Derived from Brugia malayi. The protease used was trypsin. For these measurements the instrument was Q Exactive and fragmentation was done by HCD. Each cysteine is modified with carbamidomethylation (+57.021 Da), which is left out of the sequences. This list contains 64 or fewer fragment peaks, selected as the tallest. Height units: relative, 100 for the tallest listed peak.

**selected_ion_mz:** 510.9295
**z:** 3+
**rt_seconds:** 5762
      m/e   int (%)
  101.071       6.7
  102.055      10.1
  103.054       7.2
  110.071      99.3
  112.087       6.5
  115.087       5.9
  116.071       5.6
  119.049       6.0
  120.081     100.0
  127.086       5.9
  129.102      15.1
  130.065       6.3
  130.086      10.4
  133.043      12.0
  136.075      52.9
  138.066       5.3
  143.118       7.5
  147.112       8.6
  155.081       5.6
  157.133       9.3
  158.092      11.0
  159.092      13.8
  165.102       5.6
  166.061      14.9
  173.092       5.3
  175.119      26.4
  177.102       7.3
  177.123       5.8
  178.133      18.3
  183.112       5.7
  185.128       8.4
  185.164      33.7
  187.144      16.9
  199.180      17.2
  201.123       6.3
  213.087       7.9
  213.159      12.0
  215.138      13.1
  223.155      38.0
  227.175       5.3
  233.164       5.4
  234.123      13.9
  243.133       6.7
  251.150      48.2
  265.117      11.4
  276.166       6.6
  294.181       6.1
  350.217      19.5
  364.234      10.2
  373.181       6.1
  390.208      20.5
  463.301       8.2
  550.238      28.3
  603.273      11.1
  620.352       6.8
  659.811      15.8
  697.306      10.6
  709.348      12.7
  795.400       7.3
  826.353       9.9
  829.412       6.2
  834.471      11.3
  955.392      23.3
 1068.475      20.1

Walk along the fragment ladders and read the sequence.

Precursor (3+) at m/z 510.9295: neutral mass 1529.767 Da.

y ladder from the C-terminus, baseline water + proton = 19.018:
y1 175.119: +156.101 = R
y2 276.166: +101.047 = T
y3 390.208: +114.042 = N
y4 550.238: +160.030 = C(+57.02)
y5 697.306: +147.068 = F
y6 826.353: +129.047 = E
y7 955.392: +129.039 = E
y8 1068.475: +113.083 = L/I
Delta mass, final y ion to intact peptide (MH+): 462.30 = a stretch of undetermined residues

b ions read from the N-terminal end; the starting point is a proton (1.007):
b2 213.159: +212.152 = possibly L/I + V (order not shown)
b4 463.301: +250.142 = possibly H + L/I (order not shown)
b(n) 834.471: +371.170 = a stretch of undetermined residues

These singly charged ions give only part of the sequence: (212.152 Da)(250.142 Da)LEEFCNTR. I and L are not distinguished.

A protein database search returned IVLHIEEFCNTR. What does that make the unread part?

The gap of 212.152 is IV, calculated 212.152.
The gap of 250.142 is LH, calculated 250.143.
Its calculated mass is 1529.766 Da, and the precursor gives 1529.767.

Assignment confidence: 0.99
Fragment annotation: y1 (175.12) | y2 (276.17) | y3 (390.21) | y4 (550.24) | y5 (697.31) | y6 (826.35) | y7 (955.39) | y8 (1068.48) | y9 2+ (603.27) | y10 2+ (659.81) | y11 2+ (709.35) | b2 (213.16) | b4 (463.30) | b7 (834.47) | y1-NH3 (158.09) | y3-NH3 (373.18) | a2 (185.16) | internal-IE-CO (215.14) | internal-LH-CO (223.16) | internal-IE (243.13) | internal-LH (251.15) | internal-VLH (350.22) | internal-LHI (364.23) | immonium E (102.06) | immonium H (110.07) | immonium R-NH3 (112.09) | immonium F (120.08) | immonium C(cam) (133.04)